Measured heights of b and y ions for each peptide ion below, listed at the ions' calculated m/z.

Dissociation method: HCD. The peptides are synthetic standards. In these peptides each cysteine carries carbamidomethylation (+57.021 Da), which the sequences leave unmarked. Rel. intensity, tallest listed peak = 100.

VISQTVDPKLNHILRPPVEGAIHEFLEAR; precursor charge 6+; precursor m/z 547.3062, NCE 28
BEGIN PEAKS
175.119 3% "y1"
188.103 1% "y3^2+"
213.160 13% "b2"
246.156 16% "y2"
300.192 2% "b3"
375.199 4% "y3"
451.230 12% "y7^2+"
488.283 7% "y4"
507.772 2% "y8^2+"
571.801 3% "y10^2+"
574.309 2% "y15^3+"
612.004 8% "y16^3+"
628.366 1% "b6"
635.351 100% "y5"
649.699 8% "y17^3+"
695.385 4% "y18^3+"
723.409 1% "b13^2+"
733.399 6% "y19^3+"
743.393 2% "b7"
764.394 18% "y6"
771.094 6% "y20^3+"
782.910 4% "y14^2+"
813.792 3% "y21^3+"
846.143 14% "y22^3+"
884.485 5% "y23^3+"
901.453 6% "y7"
917.502 2% "y16^2+"
917.508 2% "y24^3+"
951.191 1% "y25^3+"
1909.102 1% "b17"
END PEAKS

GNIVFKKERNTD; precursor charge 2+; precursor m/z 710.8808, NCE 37
BEGIN PEAKS
172.072 98% "b2"
285.156 97% "b3"
384.224 12% "b4"
445.738 11% "y7^2+"
505.237 18% "y4"
519.272 18% "y8^2+"
568.807 18% "y9^2+"
634.279 21% "y5"
762.374 45% "y6"
890.469 40% "y7"
1037.537 100% "y8"
1136.606 38% "y9"
END PEAKS

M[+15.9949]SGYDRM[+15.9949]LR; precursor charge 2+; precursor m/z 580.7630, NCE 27
BEGIN PEAKS
175.119 44% "y1"
235.075 16% "b2"
288.203 11% "y2"
292.096 5% "b3"
296.173 100% "y4^2+"
435.238 6% "y3"
463.729 11% "y7^2+"
493.707 5% "b8^2+"
507.245 12% "y8^2+"
570.186 58% "b5"
591.340 47% "y4"
726.288 6% "b6"
873.323 5% "b7"
986.407 23% "b8"
END PEAKS

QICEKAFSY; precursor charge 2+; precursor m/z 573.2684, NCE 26
BEGIN PEAKS
182.081 81% "y1"
242.150 25% "b2"
269.113 100% "y2"
365.681 1% "b6^2+"
402.181 4% "b3"
416.182 4% "y3"
439.215 2% "b7^2+"
452.697 29% "y7^2+"
482.731 12% "b8^2+"
487.219 2% "y4"
509.239 4% "y8^2+"
531.223 4% "b4"
615.314 22% "y5"
659.318 2% "b5"
730.355 4% "b6"
744.356 23% "y6"
877.424 9% "b7"
904.387 68% "y7"
964.456 5% "b8"
1017.471 4% "y8"
END PEAKS

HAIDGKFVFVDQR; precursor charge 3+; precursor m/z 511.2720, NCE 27
BEGIN PEAKS
175.119 4% "y1"
209.103 32% "b2"
259.140 1% "y4^2+"
303.178 55% "y2"
311.669 6% "b6^2+"
322.187 7% "b3"
332.674 3% "y5^2+"
382.208 2% "y6^2+"
385.203 36% "b7^2+"
418.204 20% "y3"
434.737 38% "b8^2+"
437.214 20% "b4"
455.743 3% "y7^2+"
508.272 12% "b9^2+"
517.273 40% "y4"
519.790 2% "y8^2+"
548.301 15% "y9^2+"
557.806 4% "b10^2+"
605.814 6% "y10^2+"
615.319 22% "b11^2+"
622.331 25% "b6"
662.356 24% "y11^2+"
664.341 100% "y5"
697.875 19% "y12^2+"
763.410 37% "y6"
769.399 6% "b7"
868.468 3% "b8"
910.478 17% "y7"
END PEAKS

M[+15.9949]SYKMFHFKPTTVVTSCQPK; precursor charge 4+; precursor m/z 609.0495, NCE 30
BEGIN PEAKS
147.113 8% "y1"
235.075 2% "b2"
244.166 17% "y2"
310.147 3% "y5^2+"
360.671 8% "y6^2+"
372.224 2% "y3"
398.138 2% "b3"
410.205 4% "y7^2+"
471.204 3% "b7^2+"
505.909 5% "b12^3+"
532.255 14% "y4"
538.932 2% "b13^3+"
571.955 3% "b14^3+"
619.287 42% "y5"
657.273 2% "b5"
707.836 6% "b11^2+"
720.334 100% "y6"
758.360 15% "b12^2+"
807.894 29% "b13^2+"
819.403 37% "y7"
857.428 5% "b14^2+"
918.471 4% "y8"
941.401 4% "b7"
1088.469 2% "b8"
END PEAKS

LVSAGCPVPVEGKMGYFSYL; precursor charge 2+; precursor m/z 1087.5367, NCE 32
BEGIN PEAKS
213.160 26% "b2"
295.165 9% "y2"
300.192 12% "b3"
428.250 7% "b5"
588.281 24% "b6"
685.334 8% "b7"
784.402 20% "b8"
1008.486 7% "y8"
1065.507 28% "y9"
1194.550 20% "y10"
1390.671 100% "y12"
1586.792 30% "y14"
END PEAKS